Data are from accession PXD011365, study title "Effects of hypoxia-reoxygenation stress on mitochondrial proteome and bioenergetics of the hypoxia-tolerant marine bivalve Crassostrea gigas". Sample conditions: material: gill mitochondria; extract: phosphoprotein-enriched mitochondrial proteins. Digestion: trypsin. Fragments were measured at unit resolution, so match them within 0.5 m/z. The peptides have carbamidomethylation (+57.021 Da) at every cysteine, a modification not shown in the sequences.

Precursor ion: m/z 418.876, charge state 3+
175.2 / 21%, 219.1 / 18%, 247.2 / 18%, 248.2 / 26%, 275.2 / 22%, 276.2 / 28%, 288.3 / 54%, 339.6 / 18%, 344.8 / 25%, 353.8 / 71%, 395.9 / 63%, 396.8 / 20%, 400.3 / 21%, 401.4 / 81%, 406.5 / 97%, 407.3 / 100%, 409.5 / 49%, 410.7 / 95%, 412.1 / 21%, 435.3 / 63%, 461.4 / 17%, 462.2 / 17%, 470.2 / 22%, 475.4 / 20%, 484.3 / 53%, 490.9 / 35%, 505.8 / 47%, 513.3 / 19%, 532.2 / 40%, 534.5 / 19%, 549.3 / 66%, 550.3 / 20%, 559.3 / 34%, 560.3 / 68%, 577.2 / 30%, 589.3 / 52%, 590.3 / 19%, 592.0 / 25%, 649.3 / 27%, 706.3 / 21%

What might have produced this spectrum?
- KFADDENFLR, 0.99

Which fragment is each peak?
175.2  y1
248.2  a2
275.2  y4²⁺
276.2  b2
288.3  y2
339.6  y5²⁺
344.8  b6-H2O²⁺
353.8  b6²⁺
410.7  b7²⁺
435.3  y3
462.2  b4
475.4  b8-H2O²⁺
484.3  b8²⁺
549.3  y4
550.3  y4 iso1
577.2  b5
706.3  b6

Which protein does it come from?
Alpha-1,4 glucan phosphorylase (A0A8W8I597), residues 526 to 535 (not unique: other genes encoding it, 7).

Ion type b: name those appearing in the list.
b2, b4, b5, b6, b7 and b8.

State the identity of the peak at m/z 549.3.
That peak, m/z 549.3, is y4: the last 4 residues (NFLR), charge 1+.